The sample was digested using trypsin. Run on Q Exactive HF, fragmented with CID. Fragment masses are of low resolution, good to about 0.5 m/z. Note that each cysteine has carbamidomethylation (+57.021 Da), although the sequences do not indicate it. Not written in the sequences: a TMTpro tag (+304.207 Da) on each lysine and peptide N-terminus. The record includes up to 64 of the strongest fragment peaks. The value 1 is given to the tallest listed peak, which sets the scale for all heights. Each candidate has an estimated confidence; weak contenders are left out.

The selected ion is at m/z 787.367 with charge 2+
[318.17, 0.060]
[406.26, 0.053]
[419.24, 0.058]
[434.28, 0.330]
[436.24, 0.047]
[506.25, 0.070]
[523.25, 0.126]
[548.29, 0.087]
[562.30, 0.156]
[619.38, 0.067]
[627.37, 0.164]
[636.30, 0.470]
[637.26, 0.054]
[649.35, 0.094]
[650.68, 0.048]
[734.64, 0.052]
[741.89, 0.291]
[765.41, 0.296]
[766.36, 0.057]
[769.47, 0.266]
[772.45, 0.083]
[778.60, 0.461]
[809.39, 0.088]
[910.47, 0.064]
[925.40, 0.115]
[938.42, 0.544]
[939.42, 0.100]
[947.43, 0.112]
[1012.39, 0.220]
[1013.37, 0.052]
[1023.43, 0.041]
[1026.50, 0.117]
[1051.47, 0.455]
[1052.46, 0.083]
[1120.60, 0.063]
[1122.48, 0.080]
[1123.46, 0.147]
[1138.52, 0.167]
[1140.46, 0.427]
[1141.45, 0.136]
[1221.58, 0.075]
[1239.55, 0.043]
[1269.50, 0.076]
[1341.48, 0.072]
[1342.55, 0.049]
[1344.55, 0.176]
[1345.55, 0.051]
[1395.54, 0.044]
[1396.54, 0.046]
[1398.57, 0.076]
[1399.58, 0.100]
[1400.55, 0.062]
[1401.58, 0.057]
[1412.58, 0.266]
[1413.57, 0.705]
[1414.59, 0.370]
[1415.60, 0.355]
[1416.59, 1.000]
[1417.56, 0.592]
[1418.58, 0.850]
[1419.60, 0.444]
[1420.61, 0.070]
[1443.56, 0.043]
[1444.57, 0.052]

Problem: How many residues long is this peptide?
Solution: Number of residues: 10.

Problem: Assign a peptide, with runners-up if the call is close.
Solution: EQSCELSTCR
ID confidence: secure, 99%
Alternative assignments: n/a

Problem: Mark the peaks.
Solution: 318.17 y2-NH3, 406.26 a1, 419.24 y3-NH3, 434.28 b1, 436.24 y3, 506.25 y4-NH3, 523.25 y4, 562.30 b2, 619.38 y5-NH3, 636.30 y5, 637.26 y5 isotope, 649.35 b3, 765.41 y6, 766.36 y6 isotope, 778.60 precursor-H2O^2+, 809.39 b4, 910.47 a5, 925.40 y7, 938.42 b5, 939.42 b5 isotope, 1012.39 y8, 1013.37 y8 isotope, 1023.43 a6, 1051.47 b6, 1052.46 b6 isotope, 1120.60 b7-H2O, 1122.48 y9-H2O, 1123.46 y9-NH3, 1138.52 b7, 1140.46 y9, 1141.45 y9 isotope, 1221.58 b8-H2O, 1239.55 b8, 1399.58 b9, 1400.55 b9 isotope

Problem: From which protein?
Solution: Centrosomal protein of 85 kDa (CEP85, Q6P2H3), residues 278 to 287.